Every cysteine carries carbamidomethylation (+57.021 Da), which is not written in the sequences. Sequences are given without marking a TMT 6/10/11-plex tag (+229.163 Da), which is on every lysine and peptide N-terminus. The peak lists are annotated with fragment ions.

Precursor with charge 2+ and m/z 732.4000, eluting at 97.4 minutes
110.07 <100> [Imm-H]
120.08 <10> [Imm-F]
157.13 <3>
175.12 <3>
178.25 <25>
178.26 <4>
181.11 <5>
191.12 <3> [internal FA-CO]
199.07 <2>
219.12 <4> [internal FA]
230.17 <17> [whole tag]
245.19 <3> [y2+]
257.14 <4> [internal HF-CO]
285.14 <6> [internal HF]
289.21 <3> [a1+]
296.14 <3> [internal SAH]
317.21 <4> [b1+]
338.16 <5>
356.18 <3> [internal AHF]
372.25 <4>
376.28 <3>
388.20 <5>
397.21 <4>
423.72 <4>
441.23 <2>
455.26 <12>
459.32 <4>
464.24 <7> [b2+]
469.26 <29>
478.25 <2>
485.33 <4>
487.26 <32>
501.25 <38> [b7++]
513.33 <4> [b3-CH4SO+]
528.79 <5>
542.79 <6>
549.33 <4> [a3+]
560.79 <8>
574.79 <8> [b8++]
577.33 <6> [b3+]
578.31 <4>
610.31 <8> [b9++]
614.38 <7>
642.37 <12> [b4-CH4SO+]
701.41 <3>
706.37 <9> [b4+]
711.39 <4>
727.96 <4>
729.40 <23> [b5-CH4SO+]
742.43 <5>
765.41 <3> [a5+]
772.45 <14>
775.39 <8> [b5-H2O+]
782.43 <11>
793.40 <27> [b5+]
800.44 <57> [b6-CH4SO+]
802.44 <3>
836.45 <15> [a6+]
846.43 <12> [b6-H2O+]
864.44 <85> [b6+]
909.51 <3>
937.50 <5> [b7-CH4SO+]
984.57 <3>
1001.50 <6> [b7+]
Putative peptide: SM[Oxidation]IESAHFALL
How sure: 99%
Formula: C63[13C]4H107N14[15N]O19S
Calculated mass: 1462.7693 Da
Precursor mass error: +11.0 ppm
Share of listed intensity explained: 68%
Backbone bonds with an ion: 9 of 10
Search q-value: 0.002
From protein: Glyoxalase-like domain-containing protein (Dhaf_2887, B8FXJ1)
Residues: 132-142

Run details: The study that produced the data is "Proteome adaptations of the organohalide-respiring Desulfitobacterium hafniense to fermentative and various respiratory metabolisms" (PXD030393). The sample is from Desulfitobacterium hafniense DCB-2. Experimental condition: strain: DCB-2; material: cells; extract: OFF-Gel peptide fraction; fraction: 05. For digestion, trypsin was used. The instrument was Orbitrap Fusion Lumos, and the fragmentation method was HCD.